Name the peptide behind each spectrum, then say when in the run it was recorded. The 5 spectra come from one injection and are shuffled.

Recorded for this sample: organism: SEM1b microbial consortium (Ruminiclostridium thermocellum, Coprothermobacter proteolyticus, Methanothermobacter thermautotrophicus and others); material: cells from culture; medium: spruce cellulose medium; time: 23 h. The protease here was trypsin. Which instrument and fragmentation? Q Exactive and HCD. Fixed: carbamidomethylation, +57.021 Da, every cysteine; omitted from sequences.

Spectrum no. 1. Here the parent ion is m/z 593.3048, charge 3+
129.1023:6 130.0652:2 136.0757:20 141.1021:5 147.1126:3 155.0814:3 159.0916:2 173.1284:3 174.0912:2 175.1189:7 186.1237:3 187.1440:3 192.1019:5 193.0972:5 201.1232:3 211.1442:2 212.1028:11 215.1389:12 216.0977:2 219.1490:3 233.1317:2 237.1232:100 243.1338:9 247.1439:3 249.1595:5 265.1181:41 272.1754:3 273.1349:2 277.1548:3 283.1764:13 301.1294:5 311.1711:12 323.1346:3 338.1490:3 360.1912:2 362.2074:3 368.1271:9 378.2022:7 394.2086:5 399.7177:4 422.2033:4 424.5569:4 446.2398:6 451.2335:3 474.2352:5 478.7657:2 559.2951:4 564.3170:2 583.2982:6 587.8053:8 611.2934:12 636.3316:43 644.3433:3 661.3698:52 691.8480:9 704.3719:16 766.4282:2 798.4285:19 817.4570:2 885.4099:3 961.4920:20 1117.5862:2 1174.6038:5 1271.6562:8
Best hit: TYLEPGGVYHPLIM(+31.99)R
Est. probability: 90%
Assignments:
a2 237.12
y5 661.37
y11++ 636.33
b2 265.12
immonium Y 136.08
y7 961.49
y6 798.43
int PGGVYH 611.29
int PGGV 311.17
int LE-CO 215.14
int PGG 212.10
y12-H2O++ 691.85
int LE 243.13
y11 1271.66
y10++ 587.81
b3 378.20
y1 175.12
int PGGVY 474.24
y10 1174.60
int YL-CO 249.16
int YH 301.13
y9++ 559.30
y6++ 399.72
int PG 155.08
y3 451.23
y2 338.15
y5-NH3 644.34
int YL 277.15
int YH-CO 273.13
y4 564.32
b3-H2O 360.19
y9 1117.59
int PL 211.14
Elution time: 33.8 minutes

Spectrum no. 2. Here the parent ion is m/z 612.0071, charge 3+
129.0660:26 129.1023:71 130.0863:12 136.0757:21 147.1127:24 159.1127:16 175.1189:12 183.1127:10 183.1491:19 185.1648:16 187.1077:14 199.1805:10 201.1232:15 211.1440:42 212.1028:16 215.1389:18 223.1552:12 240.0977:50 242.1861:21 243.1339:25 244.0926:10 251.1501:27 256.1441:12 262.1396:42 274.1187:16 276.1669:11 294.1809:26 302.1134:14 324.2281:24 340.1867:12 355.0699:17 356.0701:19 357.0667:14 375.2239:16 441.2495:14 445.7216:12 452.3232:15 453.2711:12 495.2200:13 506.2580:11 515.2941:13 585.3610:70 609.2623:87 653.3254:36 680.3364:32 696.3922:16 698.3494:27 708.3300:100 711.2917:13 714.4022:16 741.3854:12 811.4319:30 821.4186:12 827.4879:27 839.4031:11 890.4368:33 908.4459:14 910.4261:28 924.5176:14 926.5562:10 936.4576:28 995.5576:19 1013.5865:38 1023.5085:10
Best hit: HLQ(+0.98)DNVLSVIEPLLKD
Est. probability: 90%
Could also be: HLQDN(+0.98)VLSVIEPLLKD, 5%
Assignments (best match):
b6 708.33
b5 609.26
y5 585.36
y2 262.14
y9 1013.59
b8-H2O 890.44
a6 680.34
y7 827.49
b2 251.15
int PLL 324.23
y6 714.40
y3 375.22
y6-H2O 696.39
int PLLK 452.32
b8 908.45
b4 495.22
a2 223.16
int IEP 340.19
int IEPL 453.27
b8-H2O++ 445.72
b7 821.42
y8 926.56
Elution time: 61.3 minutes

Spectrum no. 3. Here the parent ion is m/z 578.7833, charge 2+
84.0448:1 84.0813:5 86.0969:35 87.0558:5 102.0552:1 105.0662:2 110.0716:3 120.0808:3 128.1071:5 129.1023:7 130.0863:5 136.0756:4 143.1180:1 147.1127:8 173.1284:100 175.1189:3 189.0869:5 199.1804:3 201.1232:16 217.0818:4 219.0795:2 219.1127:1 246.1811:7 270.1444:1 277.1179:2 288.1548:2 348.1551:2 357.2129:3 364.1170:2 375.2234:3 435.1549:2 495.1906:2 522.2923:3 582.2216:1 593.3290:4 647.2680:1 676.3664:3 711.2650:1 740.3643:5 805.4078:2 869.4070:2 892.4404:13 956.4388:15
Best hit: SISEM(+15.99)AFQ(+0.98)VK
Est. probability: 99%
Assignments:
a2 173.13
immonium L/I 86.10
b2 201.12
y8 956.44
y8-CH4SO 892.44
y1 147.11
y1-H2O 129.10
y2 246.18
y6 740.36
int SE-CO 189.09
y1-NH3 130.09
immonium K-NH3 84.08
int SE 217.08
y5 593.33
immonium F 120.08
y4 522.29
y3 375.22
y3-H2O 357.21
y6-CH4SO 676.37
int SEM(+15.99) 364.12
int SEM(+15.99)A 435.15
y7 869.41
b3 288.15
y7-CH4SO 805.41
int AFQ(+0.98) 348.16
int EM(+15.99)AF 495.19
int M(+15.99)A 219.08
int FQ(+0.98) 277.12
immonium E 102.06
immonium E-H2O 84.04
int AF 219.11
b3-H2O 270.14
Elution time: 26.2 minutes

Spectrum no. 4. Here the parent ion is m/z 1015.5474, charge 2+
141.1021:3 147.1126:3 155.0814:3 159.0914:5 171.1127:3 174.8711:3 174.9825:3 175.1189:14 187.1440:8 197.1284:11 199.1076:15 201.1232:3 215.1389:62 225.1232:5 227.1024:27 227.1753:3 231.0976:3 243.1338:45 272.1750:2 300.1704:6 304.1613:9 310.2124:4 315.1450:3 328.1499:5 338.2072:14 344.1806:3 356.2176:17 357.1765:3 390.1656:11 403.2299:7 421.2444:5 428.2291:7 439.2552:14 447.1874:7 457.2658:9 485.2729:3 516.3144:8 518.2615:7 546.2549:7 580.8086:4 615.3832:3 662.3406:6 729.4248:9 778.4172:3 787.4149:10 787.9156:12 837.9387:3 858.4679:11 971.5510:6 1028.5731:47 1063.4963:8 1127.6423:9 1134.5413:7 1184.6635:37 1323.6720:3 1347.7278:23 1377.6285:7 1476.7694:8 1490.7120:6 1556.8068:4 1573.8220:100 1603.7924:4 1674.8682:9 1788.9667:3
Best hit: EILTPEYGVGLENVLVQ(+0.98)R
Est. probability: 99%
Assignments:
y14 1573.82
a2 215.14
y9 1028.57
b2 243.13
y11 1184.66
int PE 227.10
y12 1347.73
b3 356.22
int TP 199.11
y1 175.12
b3-H2O 338.21
b4-H2O 439.26
y14++ M+1 787.92
y7 858.47
int PEY 390.17
y14++ 787.41
y10 1127.64
y15 1674.87
y6 729.42
b4 457.27
y2 304.16
y4 516.31
y13 1476.77
int PEYGV 546.25
int PEYG 447.19
y3 403.23
y8 971.55
b2-H2O 225.12
int TPE 328.15
y14-NH3 1556.81
y15++ 837.94
int GL 171.11
y5 615.38
int LEN 357.18
int IL 227.18
Elution time: 55.8 minutes

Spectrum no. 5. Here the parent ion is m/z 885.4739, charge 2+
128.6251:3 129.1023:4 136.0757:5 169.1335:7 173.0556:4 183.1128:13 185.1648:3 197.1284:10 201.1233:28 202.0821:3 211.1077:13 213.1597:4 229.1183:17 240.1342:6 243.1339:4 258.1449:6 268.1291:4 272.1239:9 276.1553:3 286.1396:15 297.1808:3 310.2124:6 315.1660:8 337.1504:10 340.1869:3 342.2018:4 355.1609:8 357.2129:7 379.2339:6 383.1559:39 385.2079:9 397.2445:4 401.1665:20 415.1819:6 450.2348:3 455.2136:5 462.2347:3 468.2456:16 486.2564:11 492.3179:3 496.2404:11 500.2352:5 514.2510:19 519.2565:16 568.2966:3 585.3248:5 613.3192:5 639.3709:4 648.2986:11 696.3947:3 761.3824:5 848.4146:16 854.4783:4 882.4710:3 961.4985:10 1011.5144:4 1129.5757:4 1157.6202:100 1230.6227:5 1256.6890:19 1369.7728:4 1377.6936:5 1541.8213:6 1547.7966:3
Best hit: EVGN(+0.98)IVPVISIEGWEK
Est. probability: 99%
Assignments:
y10 1157.62
b4-H2O 383.16
a2 201.12
b4 401.17
y11 1256.69
b5 514.25
b2 229.12
y7 848.41
y4 519.26
b3 286.14
b2-H2O 211.11
a5 486.26
y5 648.30
b5-H2O 496.24
y8 961.50
int VP 197.13
int VGN(+0.98) 272.12
int VGN(+0.98)I 385.21
int VP-CO 169.13
int IVP 310.21
a3 258.14
y14 1541.82
y6 761.38
b6 613.32
a6 585.32
b3-H2O 268.13
int PVIS 397.24
int PVISIE 639.37
int IE 243.13
int IV 213.16
int GN(+0.98) 173.06
y12 1369.77
y1-H2O 129.10
y3 462.23
y2 276.16
int IV-CO 185.16
Elution time: 59.0 minutes